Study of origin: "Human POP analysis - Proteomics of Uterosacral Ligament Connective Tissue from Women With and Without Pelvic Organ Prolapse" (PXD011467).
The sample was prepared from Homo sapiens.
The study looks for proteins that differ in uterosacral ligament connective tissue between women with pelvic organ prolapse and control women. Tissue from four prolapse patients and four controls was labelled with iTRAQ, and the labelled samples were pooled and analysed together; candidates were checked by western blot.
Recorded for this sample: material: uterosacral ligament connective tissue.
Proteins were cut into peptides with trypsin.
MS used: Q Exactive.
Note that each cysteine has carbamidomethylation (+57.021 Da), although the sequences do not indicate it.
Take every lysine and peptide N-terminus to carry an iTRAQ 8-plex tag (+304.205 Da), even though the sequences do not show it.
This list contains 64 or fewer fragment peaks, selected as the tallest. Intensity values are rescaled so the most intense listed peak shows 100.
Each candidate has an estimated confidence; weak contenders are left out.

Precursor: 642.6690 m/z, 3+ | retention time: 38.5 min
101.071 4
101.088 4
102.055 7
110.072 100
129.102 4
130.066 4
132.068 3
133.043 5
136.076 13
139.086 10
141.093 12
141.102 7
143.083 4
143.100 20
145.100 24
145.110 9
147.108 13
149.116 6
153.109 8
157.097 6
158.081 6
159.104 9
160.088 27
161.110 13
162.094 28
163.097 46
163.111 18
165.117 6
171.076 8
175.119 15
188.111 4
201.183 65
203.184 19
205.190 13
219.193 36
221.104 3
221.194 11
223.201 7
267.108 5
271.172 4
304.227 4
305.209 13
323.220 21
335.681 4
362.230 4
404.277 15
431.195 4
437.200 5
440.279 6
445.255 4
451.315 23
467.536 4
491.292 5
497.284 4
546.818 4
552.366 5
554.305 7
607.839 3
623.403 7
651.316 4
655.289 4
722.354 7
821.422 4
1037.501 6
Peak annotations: 451.315: y1 +K, 552.366: y2 +T, 623.403: y3 +A, 445.255: y5²⁺ +HE, 491.292: b1 +W, 651.316: b2 +C, 722.354: b3 +A, 821.422: b4 +V, 1037.501: b6 +SE, 102.055: imm E, 110.072: imm H, 133.043: imm C(cam), 305.209: cleaved tag
Call: WCAVSEHEATK
Conf.: 0.90
Close rivals: none
Calculated monoisotopic mass: 1924.9927 Da | Error: -3.9 ppm | Share of listed intensity explained: 24% | Cleavages seen: 8 of 10 | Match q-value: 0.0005 | Measured neutral mass: 1924.985 Da | Stretches of unproven order: S5-E6, H7-E8